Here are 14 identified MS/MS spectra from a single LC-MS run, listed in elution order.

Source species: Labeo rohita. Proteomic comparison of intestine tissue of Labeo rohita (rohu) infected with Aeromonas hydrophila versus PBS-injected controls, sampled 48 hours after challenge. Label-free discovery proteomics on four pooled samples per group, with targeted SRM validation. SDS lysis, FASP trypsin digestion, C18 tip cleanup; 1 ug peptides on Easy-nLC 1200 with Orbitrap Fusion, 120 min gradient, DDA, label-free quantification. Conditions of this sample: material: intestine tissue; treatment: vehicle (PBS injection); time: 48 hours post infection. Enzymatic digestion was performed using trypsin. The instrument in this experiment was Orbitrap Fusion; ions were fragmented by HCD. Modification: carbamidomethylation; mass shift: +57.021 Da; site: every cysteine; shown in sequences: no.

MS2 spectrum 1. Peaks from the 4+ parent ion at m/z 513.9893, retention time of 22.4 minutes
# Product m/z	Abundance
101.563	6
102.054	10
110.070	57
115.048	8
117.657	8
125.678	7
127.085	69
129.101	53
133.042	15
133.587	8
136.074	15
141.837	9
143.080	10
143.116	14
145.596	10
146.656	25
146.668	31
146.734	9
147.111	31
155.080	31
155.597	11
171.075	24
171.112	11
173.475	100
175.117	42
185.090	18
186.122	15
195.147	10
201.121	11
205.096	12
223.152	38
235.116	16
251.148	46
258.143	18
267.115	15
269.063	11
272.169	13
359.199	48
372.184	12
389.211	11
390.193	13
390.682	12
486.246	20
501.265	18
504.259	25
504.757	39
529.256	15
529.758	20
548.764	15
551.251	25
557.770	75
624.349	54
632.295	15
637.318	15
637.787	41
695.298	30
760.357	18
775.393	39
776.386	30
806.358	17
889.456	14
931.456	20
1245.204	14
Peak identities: y1 +R = 175.117; y3 +PS = 359.199; y5 +HK = 624.349; y9 2+ = 529.256; y10 2+ +G = 557.770; y10 3+ = 372.184; y11 2+ +C = 637.787; y12 2+ +D = 695.298; b5 = 551.251; b7 2+ +LD = 390.193; y10-H2O 2+ = 548.764; a2 = 171.112; imm. H = 110.070; imm. C(cam) = 133.042
Sequences that fit:
  TPHQSLDCGSSCVHKPSR | 0.90
Chemical formula: C82H133N29O29S2
Bonds covered: 8 of 17

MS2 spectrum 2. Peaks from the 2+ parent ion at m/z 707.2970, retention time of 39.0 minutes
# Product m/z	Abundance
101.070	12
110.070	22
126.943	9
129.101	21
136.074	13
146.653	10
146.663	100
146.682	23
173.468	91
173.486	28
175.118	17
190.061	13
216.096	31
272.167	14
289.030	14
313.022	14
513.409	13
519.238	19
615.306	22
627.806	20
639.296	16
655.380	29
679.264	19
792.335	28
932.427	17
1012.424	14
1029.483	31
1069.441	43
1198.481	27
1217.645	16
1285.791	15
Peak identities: y1 +R = 175.118; y2 +P = 272.167; y4 +SC = 519.238; y5 +C = 679.264; y6 +L = 792.335; y8 +GY = 1012.424; y9 +G = 1069.441; y10 +E = 1198.481; b2 +NT = 216.096; imm. Y = 136.074
Sequences that fit:
  NTEGGYLCSCPR | 0.99
Chemical formula: C56H88N18O21S2
Bonds covered: 8 of 11

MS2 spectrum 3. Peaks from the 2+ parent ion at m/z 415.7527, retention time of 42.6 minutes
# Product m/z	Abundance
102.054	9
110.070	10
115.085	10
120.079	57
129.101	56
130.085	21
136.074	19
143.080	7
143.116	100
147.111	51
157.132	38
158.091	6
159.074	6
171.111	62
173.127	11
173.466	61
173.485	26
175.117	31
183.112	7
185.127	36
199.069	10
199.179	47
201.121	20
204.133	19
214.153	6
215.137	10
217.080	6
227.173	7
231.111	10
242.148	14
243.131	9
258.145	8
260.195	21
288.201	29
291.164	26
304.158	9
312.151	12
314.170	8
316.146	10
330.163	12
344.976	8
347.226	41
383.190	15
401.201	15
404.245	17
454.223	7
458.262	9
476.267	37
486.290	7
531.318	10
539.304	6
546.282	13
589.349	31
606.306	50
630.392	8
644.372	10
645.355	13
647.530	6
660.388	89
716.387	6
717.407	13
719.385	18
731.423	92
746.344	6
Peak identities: y1 +K = 147.111; y2 +L = 260.195; y3 +S = 347.226; y4 +E = 476.267; y5 +L = 589.349; y6 +A = 660.388; y7 +A = 731.423; b2 +VA = 171.111; b3 +A = 242.148; y1-H2O = 129.101; y1-NH3 = 130.085; y4-H2O = 458.262; a2 = 143.116; a3 = 214.153; int. LES-H2O = 312.151; int. ALE = 314.170; int. LES = 330.163; int. ALES = 401.201; imm. E = 102.054
Sequences that fit:
  VAALESLK | 0.99
Chemical formula: C37H67N9O12
Bonds covered: 7 of 7

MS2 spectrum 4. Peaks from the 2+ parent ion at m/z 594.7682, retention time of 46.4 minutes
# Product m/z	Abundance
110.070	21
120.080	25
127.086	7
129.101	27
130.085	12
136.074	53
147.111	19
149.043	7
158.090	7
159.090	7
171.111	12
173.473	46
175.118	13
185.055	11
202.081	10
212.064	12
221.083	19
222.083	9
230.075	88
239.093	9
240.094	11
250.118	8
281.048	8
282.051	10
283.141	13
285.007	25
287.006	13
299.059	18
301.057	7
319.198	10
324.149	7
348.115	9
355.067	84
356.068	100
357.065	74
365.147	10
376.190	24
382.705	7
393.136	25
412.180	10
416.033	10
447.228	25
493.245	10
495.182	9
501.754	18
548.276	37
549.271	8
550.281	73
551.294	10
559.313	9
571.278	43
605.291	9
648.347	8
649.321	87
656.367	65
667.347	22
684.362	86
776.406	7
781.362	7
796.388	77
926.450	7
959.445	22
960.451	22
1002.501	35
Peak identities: y1 +R = 175.118; y4 +GGS = 376.190; y5 +A = 447.228; y6 +T = 548.276; y7 +T = 649.321; y8 +F = 796.388; y9 +Y = 959.445; b2 +DN = 230.075; b3 +Y = 393.136; y1-NH3 = 158.090; b2-H2O = 212.064; a2 = 202.081; a3 = 365.147; int. YFT = 412.180; imm. F = 120.080; imm. Y = 136.074; y9 M+1 = 960.451
Sequences that fit:
  DNYFTTAGGSR | 0.99
Chemical formula: C50H73N15O19
Bonds covered: 7 of 10
Further peaks fit a co-eluting peptide: EREVGIPPEQSLETAK [z=3] - y1 = 147.111; b5 = 571.278; y6 = 648.347; b6 = 684.362; y7 = 776.406; y9 = 1002.501

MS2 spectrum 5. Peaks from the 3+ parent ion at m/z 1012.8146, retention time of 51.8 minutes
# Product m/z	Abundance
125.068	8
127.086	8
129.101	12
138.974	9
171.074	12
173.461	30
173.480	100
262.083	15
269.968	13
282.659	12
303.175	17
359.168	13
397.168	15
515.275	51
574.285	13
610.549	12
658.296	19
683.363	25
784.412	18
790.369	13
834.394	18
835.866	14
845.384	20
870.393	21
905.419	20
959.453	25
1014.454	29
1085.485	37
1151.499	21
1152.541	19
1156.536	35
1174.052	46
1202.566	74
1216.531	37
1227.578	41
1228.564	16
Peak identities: y5 = 515.275; y7 +PA = 683.363; y8 +T = 784.412; y10 +DD = 1014.454; y11 +A = 1085.485; y12 +A = 1156.536; y13 +A = 1227.578; b6 = 658.296; b17 2+ = 834.394; b19 2+ +AA = 905.419; y1-H2O = 129.101
Sequences that fit:
  TESKPDPPPTSASTEAAAAAAADDTPAPAAEK | 0.90
Chemical formula: C127H202N34O52
Bonds covered: 9 of 31

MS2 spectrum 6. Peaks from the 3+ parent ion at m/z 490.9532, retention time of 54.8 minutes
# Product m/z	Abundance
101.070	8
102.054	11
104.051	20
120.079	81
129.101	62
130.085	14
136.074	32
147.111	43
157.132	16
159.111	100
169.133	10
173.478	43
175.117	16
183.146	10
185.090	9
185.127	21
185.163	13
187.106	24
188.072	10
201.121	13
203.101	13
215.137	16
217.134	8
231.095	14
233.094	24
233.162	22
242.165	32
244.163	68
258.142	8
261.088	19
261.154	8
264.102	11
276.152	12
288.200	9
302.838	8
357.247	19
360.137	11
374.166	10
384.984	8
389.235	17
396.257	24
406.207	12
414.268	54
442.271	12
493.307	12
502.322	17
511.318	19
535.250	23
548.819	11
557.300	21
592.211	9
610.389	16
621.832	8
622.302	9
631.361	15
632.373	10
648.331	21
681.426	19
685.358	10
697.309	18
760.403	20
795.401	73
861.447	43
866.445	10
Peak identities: y1 +K = 147.111; y2 +E = 276.152; y3 +L = 389.235; y4 +L = 502.322; y5 +E = 631.361; y6 +E = 760.403; y7 +T = 861.447; b4 = 414.268; b5 +P = 511.318; b6 +V = 610.389; y1-H2O = 129.101; y1-NH3 = 130.085; y2-H2O = 258.142; b4-H2O = 396.257; b5-H2O = 493.307; int. TEE = 360.137; imm. E = 102.054
Sequences that fit:
  KLATPVTEELLEK | 0.99
Chemical formula: C66H115N15O22
Bonds covered: 9 of 12
Further peaks fit a co-eluting peptide: SVFLEQMK [z=2] - b2 = 187.106; y3 = 406.207; y4 = 535.250; y5 = 648.331; y6 = 795.401

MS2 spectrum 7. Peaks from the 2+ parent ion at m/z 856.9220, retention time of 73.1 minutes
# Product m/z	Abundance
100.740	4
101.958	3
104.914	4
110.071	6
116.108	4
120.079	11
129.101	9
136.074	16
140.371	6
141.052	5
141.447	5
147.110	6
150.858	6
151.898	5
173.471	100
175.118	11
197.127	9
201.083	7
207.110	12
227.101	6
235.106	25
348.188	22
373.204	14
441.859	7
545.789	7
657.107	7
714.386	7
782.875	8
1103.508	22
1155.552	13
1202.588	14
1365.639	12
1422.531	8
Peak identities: y1 +K = 147.110; y3 +PE = 373.204; y10 = 1103.508; y11 +V = 1202.588; y12 +Y = 1365.639; b2 +SF = 235.106; b3 +I = 348.188; y1-H2O = 129.101; a2 = 207.110; imm. F = 120.079; imm. Y = 136.074
Sequences that fit:
  SFIYVSEDALTNPEK | 0.90
Chemical formula: C77H117N17O27
Bonds covered: 6 of 14

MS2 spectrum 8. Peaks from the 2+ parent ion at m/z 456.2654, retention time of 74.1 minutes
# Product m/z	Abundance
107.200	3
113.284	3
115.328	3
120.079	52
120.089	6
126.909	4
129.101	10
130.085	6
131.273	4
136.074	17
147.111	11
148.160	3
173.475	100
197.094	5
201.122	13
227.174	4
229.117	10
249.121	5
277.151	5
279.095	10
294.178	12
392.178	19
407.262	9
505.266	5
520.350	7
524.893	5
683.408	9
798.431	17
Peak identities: y1 +K = 147.111; y2 +F = 294.178; y3 +L = 407.262; y4 +I = 520.350; y5 +Y = 683.408; y6 +D = 798.431; b2 +ID = 229.117; b3 +Y = 392.178; b4 +I = 505.266; y1-H2O = 129.101; y1-NH3 = 130.085; y2-NH3 = 277.151; a2 = 201.122; int. IL = 227.174; int. DY = 279.095; imm. F = 120.079; imm. Y = 136.074
Sequences that fit:
  IDYILFK | 0.99
Chemical formula: C46H70N8O11
Bonds covered: 6 of 6

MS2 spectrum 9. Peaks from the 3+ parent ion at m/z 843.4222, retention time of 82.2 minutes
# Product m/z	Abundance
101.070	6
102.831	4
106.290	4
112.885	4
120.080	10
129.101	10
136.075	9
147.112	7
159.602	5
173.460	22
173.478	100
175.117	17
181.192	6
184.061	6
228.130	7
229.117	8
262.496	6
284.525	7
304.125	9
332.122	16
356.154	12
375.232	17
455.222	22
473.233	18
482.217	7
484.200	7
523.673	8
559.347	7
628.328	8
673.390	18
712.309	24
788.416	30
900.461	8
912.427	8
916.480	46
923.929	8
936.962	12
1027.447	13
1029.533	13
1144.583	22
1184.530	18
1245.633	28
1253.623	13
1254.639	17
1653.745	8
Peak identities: y1 +R = 175.117; y3 +TV = 375.232; y5 +AL = 559.347; y6 +N = 673.390; y7 +D = 788.416; y8 +Q = 916.480; y10 +DI = 1144.583; y11 +T = 1245.633; b6 = 473.233; b13 = 1184.530; b5-H2O = 356.154; b6-H2O = 455.222; int. PSPSD = 484.200; imm. Q = 101.070
Sequences that fit:
  TAGGSVPSPSDLDVTDIQDNALTVR | 0.90
Chemical formula: C105H174N30O42
Bonds covered: 10 of 24

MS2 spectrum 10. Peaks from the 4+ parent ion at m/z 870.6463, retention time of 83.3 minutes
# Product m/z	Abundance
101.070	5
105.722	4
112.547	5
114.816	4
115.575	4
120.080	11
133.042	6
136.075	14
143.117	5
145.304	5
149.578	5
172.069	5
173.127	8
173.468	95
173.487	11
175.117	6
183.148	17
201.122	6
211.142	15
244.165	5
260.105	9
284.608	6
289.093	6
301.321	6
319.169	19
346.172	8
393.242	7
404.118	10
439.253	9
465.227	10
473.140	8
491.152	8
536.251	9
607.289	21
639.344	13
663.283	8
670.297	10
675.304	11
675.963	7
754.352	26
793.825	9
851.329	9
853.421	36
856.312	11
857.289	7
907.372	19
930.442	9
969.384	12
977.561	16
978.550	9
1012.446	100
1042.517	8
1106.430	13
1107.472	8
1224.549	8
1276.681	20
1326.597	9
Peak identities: y1 +R = 175.117; y3 +GS = 319.169; y7 = 856.312; y8 +L = 969.384; y9 +H = 1106.430; y15 2+ = 907.372; y17 2+ +PL = 1012.446; y17 3+ = 675.304; b6 = 536.251; b7 +A = 607.289; b8 +F = 754.352; b9 +V = 853.421; b13-H2O 2+ = 663.283; int. SI-CO = 173.127; int. IP-CO = 183.148; int. SI = 201.122; int. IP = 211.142; int. VC = 260.105; int. CQ = 289.093; int. CQD = 404.118; int. PLID = 439.253; int. CQDS = 491.152; imm. Q = 101.070; imm. F = 120.080; imm. C(cam) = 133.042; imm. Y = 136.075
Sequences that fit:
  GGHGQVAFVCQDSIPLIDSQTYHLMCMDGSR | 0.90
Chemical formula: C146H227N43O48S4
Bonds covered: 11 of 30

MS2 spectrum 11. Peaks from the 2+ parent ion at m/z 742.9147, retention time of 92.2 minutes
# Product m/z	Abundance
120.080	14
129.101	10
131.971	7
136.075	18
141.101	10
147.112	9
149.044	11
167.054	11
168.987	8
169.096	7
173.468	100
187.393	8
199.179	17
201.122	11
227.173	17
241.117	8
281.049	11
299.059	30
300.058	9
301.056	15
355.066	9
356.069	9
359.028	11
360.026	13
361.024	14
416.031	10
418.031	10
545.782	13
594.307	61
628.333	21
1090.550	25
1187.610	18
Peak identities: y1 +K = 147.112; y10 = 1090.550; y10 2+ = 545.782; y11 +P = 1187.610; y11 2+ = 594.307; b2 +LL = 227.173; y1-H2O = 129.101; a2 = 199.179
Sequences that fit:
  LLAPPMGTVMDVLK | 0.90
Chemical formula: C67H117N15O18S2
Bonds covered: 4 of 13

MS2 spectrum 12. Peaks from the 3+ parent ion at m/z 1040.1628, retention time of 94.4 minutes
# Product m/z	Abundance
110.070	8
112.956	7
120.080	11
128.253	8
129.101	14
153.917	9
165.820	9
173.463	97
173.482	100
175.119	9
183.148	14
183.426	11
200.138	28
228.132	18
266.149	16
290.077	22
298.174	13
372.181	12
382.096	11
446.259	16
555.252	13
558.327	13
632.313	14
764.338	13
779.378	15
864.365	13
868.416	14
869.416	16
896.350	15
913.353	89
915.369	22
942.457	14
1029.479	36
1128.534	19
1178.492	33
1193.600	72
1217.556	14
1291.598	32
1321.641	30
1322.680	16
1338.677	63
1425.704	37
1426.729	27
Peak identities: y4 = 446.259; y6 +GE = 632.313; y7 +F = 779.378; y8 +Y = 942.457; y9 +S = 1029.479; y10 +V = 1128.534; y12 +PL = 1338.677; y13 +S = 1425.704; b5 = 555.252; b8 +NED = 913.353; b11 +PPA = 1178.492; b12 +I = 1291.598; y1-H2O = 129.101; y12-NH3 = 1321.641; b8-NH3 = 896.350; int. PPA = 266.149; int. ISP = 298.174; imm. H = 110.070; imm. F = 120.080
Sequences that fit:
  HSTTQNEDPPAICEISPLVSYFGEGLEK | 0.90
Chemical formula: C136H208N34O48S
Bonds covered: 12 of 27

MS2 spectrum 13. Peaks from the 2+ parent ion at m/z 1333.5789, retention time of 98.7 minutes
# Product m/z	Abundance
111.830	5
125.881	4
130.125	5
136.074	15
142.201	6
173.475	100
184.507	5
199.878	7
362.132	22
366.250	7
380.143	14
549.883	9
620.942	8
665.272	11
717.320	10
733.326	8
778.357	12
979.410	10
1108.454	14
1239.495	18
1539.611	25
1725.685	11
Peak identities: y9 = 979.410; y10 +E = 1108.454; y11 +M = 1239.495; y13 +NW = 1539.611; b3 +DTY = 380.143; b6 +LGD = 665.272; b7 +L = 778.357; b3-H2O = 362.132; imm. Y = 136.074
Sequences that fit:
  DTYLGDLYSVNWMEDSDAEDLSK | 0.90
Chemical formula: C115H168N26O45S
Bonds covered: 7 of 22

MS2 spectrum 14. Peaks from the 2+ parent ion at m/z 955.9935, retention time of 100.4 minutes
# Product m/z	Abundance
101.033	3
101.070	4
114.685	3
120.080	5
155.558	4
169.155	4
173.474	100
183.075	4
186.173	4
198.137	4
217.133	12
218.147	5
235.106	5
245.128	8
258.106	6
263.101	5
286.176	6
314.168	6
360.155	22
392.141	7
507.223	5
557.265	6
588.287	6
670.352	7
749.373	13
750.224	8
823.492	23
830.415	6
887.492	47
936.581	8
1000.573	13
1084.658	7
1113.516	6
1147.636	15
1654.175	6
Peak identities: y2 +AK = 218.147; y8 = 887.492; y9 +L = 1000.573; y10 +F = 1147.636; b2 +ML = 245.128; b3 +D = 360.155; b4 +F = 507.223; y8-CH4SO = 823.492; y9-CH4SO = 936.581; a2 = 217.133; int. DFE = 392.141; int. PM[+15.9949]LQA = 557.265; int. PM[+15.9949]LQAI = 670.352; imm. Q = 101.070; imm. F = 120.080
Sequences that fit:
  MLDFEQFLPM[+15.9949]LQAIAK | 0.90
Chemical formula: C88H139N19O24S2
Bonds covered: 7 of 15